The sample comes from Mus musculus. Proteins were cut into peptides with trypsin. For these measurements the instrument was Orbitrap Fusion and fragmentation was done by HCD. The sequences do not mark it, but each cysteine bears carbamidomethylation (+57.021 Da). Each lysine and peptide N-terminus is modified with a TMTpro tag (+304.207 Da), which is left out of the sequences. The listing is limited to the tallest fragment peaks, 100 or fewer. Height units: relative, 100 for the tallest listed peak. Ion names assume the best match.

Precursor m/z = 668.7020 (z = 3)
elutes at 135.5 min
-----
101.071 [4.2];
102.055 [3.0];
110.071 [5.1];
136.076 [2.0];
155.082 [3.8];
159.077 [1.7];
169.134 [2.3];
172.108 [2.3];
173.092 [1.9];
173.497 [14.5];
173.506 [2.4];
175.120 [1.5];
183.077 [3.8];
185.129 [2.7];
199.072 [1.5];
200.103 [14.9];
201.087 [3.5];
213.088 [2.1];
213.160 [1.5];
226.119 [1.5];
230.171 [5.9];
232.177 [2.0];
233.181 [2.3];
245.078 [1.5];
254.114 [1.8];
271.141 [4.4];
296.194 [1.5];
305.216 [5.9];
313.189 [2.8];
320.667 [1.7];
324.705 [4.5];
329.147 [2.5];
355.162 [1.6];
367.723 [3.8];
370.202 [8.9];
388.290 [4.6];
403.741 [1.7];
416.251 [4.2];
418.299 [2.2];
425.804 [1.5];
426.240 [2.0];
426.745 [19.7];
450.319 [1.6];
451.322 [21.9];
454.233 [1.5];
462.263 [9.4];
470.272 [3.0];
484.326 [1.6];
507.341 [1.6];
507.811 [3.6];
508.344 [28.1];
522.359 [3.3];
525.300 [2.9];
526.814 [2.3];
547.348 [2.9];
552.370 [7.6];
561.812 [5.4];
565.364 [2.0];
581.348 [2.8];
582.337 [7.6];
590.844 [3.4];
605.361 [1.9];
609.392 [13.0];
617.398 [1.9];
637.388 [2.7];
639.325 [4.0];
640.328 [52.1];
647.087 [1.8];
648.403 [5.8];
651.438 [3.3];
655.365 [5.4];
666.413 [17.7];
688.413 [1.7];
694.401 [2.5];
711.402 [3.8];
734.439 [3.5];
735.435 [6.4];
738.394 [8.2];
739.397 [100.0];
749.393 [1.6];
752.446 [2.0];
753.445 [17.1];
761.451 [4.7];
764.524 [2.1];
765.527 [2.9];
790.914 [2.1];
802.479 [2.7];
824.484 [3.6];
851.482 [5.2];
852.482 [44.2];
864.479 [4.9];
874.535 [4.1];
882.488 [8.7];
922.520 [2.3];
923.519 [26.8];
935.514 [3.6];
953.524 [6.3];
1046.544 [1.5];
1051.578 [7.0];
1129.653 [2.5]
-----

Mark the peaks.
101.071 Q immonium; 136.076 Y immonium; 159.077 internal GT; 172.108 internal AQ-28; 173.092 internal AQ(+0.98)-28; 185.129 internal IA; 200.103 internal AQ; 201.087 internal AQ(+0.98); 213.160 internal VI; 271.141 internal AQA; 296.194 y3-18^2+; 305.216 whole tag; 313.189 internal IAQ; 324.705 y4-18^2+; 329.147 internal QAQ(+0.98); 451.322 y1; 508.344 y2; 525.300 b2; 609.392 y3; 640.328 b3; 648.403 y4-18; 666.413 y4; 711.402 a4; 735.435 y5-18; 739.397 b4; 753.445 y5; 824.484 a5; 852.482 b5; 864.479 y6-18; 882.488 y6; 923.519 b6; 935.514 y7-18; 953.524 y7; 1051.578 b7

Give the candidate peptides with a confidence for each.
GYDVIAQAQ(+0.98)SGTGK (99%)

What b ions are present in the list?
b2, b3, b4, b5, b6 and b7.

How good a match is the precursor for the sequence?
The m/z calculates to 668.7013, so the error is +1.0 ppm.

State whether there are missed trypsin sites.
None present.

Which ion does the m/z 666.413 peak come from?
m/z 666.413, ion y4, the last 4 residues (GTGK), charge 1+.